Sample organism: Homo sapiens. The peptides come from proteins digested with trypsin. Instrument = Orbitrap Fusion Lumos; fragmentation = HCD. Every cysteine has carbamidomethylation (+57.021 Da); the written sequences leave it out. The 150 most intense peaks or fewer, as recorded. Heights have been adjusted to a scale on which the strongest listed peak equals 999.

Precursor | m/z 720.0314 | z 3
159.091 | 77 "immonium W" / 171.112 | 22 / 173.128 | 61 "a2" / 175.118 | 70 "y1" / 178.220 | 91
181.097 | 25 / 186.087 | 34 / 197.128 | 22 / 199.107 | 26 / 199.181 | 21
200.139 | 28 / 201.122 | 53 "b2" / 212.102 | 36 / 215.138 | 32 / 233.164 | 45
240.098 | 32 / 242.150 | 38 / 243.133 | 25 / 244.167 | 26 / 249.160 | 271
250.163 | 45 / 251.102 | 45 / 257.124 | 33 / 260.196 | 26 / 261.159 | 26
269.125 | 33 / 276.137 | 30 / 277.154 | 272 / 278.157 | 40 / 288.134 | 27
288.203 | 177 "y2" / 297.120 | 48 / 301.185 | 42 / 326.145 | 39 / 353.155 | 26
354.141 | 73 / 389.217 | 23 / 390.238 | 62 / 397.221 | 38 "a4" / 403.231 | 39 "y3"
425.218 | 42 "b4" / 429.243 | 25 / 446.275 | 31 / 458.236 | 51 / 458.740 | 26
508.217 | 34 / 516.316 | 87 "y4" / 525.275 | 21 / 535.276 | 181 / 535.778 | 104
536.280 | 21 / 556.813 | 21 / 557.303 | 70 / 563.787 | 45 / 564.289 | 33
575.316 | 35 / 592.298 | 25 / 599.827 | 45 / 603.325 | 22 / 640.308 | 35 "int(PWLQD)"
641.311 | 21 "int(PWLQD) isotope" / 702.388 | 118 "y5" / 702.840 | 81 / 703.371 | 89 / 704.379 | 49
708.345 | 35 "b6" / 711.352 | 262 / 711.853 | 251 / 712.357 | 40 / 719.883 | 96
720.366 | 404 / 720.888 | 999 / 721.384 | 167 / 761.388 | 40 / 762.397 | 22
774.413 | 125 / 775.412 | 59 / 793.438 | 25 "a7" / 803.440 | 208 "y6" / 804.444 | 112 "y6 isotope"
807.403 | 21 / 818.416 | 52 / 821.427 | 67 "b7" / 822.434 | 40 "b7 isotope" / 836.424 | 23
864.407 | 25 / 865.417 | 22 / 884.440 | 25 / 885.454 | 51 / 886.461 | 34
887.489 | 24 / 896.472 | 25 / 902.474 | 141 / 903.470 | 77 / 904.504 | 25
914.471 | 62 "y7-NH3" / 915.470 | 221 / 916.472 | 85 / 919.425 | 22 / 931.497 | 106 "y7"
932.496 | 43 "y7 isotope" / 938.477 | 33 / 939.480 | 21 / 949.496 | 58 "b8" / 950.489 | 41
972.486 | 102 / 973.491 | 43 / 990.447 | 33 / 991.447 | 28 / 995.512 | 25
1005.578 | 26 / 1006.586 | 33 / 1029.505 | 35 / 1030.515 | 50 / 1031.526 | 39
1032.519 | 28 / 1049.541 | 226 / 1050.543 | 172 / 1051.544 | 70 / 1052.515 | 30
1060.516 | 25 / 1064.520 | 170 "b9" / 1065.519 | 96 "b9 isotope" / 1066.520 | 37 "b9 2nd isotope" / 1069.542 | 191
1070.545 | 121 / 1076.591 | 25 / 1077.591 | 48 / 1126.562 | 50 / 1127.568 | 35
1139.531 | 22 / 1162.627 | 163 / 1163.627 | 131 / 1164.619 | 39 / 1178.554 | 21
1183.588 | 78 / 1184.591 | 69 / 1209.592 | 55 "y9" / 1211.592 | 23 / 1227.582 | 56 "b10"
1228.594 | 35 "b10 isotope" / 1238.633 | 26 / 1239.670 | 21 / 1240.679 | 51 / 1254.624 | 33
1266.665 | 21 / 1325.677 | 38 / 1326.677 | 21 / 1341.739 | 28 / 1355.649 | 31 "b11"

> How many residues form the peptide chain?
Length: 17 residues.

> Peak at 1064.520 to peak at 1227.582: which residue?
Gap of 163.062 observed, consistent with residue mass 163.063 for tyrosine (Y).

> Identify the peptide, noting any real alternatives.
#1 SLSHPWLQDYQTWLDLR: 99%

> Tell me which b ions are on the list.
b2, b4, b6, b7, b8, b9, b10 and b11.